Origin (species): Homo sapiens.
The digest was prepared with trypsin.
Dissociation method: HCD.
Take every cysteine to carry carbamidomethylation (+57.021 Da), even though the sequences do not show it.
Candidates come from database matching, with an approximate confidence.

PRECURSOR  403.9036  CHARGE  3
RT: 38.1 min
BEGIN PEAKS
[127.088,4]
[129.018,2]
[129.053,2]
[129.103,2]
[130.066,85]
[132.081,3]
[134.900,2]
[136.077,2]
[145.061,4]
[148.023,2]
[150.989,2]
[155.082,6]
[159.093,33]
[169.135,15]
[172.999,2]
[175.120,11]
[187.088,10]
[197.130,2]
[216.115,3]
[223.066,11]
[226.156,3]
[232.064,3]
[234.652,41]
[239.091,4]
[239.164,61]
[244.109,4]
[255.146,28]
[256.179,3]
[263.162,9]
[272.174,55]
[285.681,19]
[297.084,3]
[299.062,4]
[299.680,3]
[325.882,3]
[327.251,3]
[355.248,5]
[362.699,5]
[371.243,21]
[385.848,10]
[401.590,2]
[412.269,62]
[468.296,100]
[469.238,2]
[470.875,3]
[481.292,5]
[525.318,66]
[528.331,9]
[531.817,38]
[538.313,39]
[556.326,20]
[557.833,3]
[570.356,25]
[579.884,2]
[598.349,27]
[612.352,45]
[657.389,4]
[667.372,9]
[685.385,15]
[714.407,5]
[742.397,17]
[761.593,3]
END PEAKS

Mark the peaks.
468.30 y4, 525.32 y5, 412.27 b4, 272.17 y2, 612.35 y6, 234.65 y4 2+, 159.09 Imm-W, 255.15 y2-NH3, 598.35 b5, 570.36 a5, 371.24 y3, 169.14 int. PV-CO, 685.39 b6, 175.12 y1, 263.16 y5 2+, 667.37 b6-H2O, 155.08 int. GP, 362.70 b7-H2O 2+, 355.25 b3, 127.09 int. GP-CO, 657.39 a6, 244.11 int. GW, 145.06 int. SG, 256.18 b2, 299.68 b5 2+, 216.12 int. GW-CO, 327.25 a3, 197.13 int. PV

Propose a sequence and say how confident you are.
RVVGWSGPVPR (99%)